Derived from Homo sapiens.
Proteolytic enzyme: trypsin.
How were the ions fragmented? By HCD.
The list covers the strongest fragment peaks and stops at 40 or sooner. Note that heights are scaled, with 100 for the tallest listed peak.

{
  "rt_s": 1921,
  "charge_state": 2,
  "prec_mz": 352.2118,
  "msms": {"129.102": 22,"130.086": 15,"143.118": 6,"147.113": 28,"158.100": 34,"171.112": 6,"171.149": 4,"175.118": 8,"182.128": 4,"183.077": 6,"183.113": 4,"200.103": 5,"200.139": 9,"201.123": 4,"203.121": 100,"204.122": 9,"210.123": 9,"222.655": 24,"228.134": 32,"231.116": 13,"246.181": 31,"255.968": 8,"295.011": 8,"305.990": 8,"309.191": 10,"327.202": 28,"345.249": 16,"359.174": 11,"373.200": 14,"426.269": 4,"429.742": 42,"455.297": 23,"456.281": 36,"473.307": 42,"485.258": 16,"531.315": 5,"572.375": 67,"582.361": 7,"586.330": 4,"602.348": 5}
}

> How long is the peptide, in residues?
It has 6 residues.

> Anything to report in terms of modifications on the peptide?
No modifications to list.

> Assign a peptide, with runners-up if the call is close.
1) MVQVVK	99%

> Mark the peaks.
129.102 = y1-H2O, 130.086 = y1-NH3, 147.113 = y1, 200.139 = int. VQ-CO, 203.121 = a2, 204.122 = a2 13C, 228.134 = int. VQ, 231.116 = b2, 246.181 = y2, 327.202 = int. VQV, 345.249 = y3, 359.174 = b3, 426.269 = int. VQVV, 455.297 = y4-H2O, 456.281 = y4-NH3, 473.307 = y4, 572.375 = y5

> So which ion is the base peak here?
mz=203.121; ion=a2; description=the first 2 residues (MV), charge 1+, minus CO